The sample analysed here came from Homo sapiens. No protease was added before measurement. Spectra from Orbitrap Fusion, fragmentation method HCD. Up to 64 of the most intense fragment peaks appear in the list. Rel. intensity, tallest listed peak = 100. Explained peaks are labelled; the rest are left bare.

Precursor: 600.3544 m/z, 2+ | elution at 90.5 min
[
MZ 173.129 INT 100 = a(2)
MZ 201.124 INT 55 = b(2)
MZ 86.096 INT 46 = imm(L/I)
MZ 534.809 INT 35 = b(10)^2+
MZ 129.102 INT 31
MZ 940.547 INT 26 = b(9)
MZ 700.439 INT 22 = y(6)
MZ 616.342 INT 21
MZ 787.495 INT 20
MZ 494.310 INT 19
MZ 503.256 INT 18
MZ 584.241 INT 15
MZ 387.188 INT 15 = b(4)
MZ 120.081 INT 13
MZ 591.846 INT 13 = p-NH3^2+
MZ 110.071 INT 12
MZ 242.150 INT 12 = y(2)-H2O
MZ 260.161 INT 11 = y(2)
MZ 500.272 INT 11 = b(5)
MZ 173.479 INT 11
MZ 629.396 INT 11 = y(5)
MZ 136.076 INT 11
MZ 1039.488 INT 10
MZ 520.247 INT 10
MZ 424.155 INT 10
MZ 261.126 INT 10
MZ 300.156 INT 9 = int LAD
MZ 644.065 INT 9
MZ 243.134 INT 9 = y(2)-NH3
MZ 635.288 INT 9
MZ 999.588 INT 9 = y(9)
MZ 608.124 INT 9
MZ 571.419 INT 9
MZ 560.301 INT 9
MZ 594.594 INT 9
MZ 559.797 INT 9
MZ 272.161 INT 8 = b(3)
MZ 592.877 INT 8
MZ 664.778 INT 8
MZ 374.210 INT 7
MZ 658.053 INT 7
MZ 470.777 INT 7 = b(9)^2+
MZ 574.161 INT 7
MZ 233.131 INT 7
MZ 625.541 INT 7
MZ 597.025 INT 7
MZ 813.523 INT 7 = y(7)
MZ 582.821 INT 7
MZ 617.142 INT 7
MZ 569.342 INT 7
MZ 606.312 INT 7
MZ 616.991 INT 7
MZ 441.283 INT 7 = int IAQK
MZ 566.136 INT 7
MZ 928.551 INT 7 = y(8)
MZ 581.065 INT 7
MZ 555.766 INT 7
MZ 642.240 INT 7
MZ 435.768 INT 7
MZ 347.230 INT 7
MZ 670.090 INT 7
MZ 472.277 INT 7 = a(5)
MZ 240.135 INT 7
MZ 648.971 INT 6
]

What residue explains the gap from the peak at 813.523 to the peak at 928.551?
Difference 115.028, in line with aspartate (D) (residue mass 115.027).

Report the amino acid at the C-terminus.
That is leucine or isoleucine (L/I).

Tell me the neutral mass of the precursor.
From (m/z − 1.00728) × 2 we get 1198.694 Da.

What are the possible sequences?
SLADIAQKLQL, 0.99

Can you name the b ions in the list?
b2, b3, b4, b5, b9 and b10.

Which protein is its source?
26S proteasome non-ATPase regulatory subunit 3 (PSMD3, O43242), residues 418 to 428.

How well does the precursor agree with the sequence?
We calculate m/z 600.3533, so the error is +1.8 ppm.

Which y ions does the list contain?
y2, y5, y6, y7, y8 and y9.